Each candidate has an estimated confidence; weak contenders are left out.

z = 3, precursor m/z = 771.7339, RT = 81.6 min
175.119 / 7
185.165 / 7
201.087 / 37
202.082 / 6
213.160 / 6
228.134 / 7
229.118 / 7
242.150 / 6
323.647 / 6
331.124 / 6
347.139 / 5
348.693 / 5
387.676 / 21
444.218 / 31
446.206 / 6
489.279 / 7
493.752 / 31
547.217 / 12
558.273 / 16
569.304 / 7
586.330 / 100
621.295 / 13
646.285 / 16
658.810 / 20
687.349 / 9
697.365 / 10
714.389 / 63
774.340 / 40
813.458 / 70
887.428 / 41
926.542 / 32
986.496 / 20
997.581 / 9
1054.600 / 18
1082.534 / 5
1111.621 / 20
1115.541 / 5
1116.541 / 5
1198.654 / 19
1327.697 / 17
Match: M[+15.9949]QQVEAALQPETLRRWGQR
Estimated probability: 60%
Fragment ions:
175.119 / 7 = y_1
185.165 / 7 = n/a
201.087 / 37 = n/a
202.082 / 6 = n/a
213.160 / 6 = n/a
228.134 / 7 = n/a
229.118 / 7 = n/a
242.150 / 6 = n/a
323.647 / 6 = n/a
331.124 / 6 = n/a
347.139 / 5 = n/a
348.693 / 5 = n/a
387.676 / 21 = n/a
444.218 / 31 = n/a
446.206 / 6 = n/a
489.279 / 7 = n/a
493.752 / 31 = n/a
547.217 / 12 = n/a
558.273 / 16 = n/a
569.304 / 7 = n/a
586.330 / 100 = n/a
621.295 / 13 = n/a
646.285 / 16 = n/a
658.810 / 20 = n/a
687.349 / 9 = n/a
697.365 / 10 = n/a
714.389 / 63 = n/a
774.340 / 40 = b_7
813.458 / 70 = n/a
887.428 / 41 = b_8
926.542 / 32 = n/a
986.496 / 20 = n/a
997.581 / 9 = n/a
1054.600 / 18 = y_8-H2O
1082.534 / 5 = n/a
1111.621 / 20 = n/a
1115.541 / 5 = n/a
1116.541 / 5 = n/a
1198.654 / 19 = n/a
1327.697 / 17 = n/a

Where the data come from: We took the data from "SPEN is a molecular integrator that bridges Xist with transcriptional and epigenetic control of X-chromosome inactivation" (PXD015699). Organism: Mus musculus. The sample: material: nuclear extract; extract: GFP-trap immunoprecipitate. The enzyme used for digestion was trypsin. Recorded with HCD fragmentation (instrument: Q Exactive HF-X).